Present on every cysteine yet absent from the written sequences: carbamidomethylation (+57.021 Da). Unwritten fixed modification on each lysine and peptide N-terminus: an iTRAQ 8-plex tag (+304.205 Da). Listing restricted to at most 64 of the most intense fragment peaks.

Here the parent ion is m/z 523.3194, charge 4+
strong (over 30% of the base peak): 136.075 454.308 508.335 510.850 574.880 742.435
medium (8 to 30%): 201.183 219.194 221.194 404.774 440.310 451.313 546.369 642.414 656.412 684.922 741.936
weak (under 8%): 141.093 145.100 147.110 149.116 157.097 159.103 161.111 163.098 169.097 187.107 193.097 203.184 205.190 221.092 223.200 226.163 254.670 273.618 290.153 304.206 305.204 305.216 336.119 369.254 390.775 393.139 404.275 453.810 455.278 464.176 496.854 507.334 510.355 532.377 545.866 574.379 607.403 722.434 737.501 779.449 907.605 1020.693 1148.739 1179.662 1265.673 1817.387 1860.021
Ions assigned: 136.075 Y immonium; 157.097 internal-VG; 193.097 internal-GY-CO; 221.092 internal-GY; 226.163 y1++; 254.670 y2++; 304.206 y3++; 305.204 intact tag; 336.119 internal-YGD; 369.254 b1++; 393.139 internal-GYGD; 404.774 b2++; 451.313 y1; 454.308 b3++; 508.335 y2; 510.850 b4++; 546.369 b5++; 574.880 b6++; 607.403 y3; 656.412 b7++; 684.922 b8++; 722.434 y4; 737.501 b1; 742.435 b9++; 779.449 y5; 907.605 b3; 1020.693 b4; 1148.739 b6; 1265.673 y10-NH3
Candidate sequences:
#1 KAVIAGYGDVGK: 99%
Molecular formula: C74[13C]21H160N23[15N]3O25
Mass error: -8.5 ppm
Backbone bonds with an ion: 11 of 11
Neutral mass: 2089.248 Da

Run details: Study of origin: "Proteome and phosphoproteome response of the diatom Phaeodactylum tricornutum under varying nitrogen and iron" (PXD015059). The origin of the sample is Phaeodactylum tricornutum. Sample details: material: cells; fraction: fraction 3. Mass spectrometer: LTQ Orbitrap Velos.